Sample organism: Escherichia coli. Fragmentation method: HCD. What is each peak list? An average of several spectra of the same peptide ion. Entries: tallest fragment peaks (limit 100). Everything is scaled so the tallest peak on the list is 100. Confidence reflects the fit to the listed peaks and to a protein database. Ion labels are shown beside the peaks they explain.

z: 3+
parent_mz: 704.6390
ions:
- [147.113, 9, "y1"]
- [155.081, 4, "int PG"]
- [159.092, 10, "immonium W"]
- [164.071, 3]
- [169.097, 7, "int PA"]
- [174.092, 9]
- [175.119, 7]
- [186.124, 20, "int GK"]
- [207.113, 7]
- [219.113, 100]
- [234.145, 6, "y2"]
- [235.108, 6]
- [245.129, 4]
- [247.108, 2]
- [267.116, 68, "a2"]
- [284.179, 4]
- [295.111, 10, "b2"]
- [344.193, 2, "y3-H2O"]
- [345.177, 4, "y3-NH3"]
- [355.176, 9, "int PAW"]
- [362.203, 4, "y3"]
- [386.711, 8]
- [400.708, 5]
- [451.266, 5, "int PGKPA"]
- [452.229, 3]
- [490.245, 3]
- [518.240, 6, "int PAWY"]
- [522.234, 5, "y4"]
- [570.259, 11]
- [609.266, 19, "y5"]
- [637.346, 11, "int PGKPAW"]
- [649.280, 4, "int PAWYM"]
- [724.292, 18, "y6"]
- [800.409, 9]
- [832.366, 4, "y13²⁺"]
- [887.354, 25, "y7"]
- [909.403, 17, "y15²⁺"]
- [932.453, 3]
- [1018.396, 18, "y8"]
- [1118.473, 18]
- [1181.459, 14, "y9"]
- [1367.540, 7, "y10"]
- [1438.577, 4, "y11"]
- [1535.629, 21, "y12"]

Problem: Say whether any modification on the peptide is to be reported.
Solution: Yes. To report: carbamidomethylation on C14.

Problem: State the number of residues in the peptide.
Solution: Residue count: 17.

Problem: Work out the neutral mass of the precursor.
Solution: Subtract 1.00728 from the m/z and multiply the result by 3: 2110.895 Da.

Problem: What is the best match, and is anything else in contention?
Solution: YMPGKPAWYMYDSC[+57.0215]QSK
Posterior probability: 99%

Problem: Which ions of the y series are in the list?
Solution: y1, y2, y3, y4, y5, y6, y7, y8, y9, y10, y11, y12, y13 and y15.

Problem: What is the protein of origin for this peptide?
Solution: Putative acyl-CoA thioester hydrolase YbhC (ybhC, P46130), residues 172 to 188.

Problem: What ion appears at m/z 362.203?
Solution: m/z 362.203 represents y3, namely the last 3 residues (QSK), charge 1+.